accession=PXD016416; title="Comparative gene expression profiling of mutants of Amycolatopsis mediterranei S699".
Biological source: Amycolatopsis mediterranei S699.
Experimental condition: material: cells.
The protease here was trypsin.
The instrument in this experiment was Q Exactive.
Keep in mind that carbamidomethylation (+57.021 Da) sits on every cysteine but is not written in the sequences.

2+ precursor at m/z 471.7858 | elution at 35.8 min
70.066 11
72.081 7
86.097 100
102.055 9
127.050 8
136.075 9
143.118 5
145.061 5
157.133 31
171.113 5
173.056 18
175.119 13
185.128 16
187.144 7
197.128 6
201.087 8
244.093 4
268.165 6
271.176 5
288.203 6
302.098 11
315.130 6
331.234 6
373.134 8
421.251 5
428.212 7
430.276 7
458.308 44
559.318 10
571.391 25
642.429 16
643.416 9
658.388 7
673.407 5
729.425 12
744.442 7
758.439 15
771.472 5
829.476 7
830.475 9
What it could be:
* LADGAALLAK (prob. 99%)
Modified residues: none
Elemental formula: C42H75N11O13
Precursor error: +2.6 ppm
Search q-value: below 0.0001
Protein match: Arylmalonate decarboxylase (RAM_40460, A0A9R0UD37)
Residues: 61-70
Precursor neutral mass: 941.557 Da
Annotation:
Imm-L/I	86.097
a2	157.133
b2	185.128
y8	758.439
y7	643.416
b5	428.212
y9	829.476
internal ADGA	315.130
y3	331.234
internal ADG	244.093
Further peaks fit a co-eluting peptide: GDEAIGIIR, 2+, precursor 472.26. Ions: b2 173.056, y1 175.119, y2 288.203, b3 302.098, b4 373.134, y4 458.308, y5 571.391, y6 642.429, y7 771.472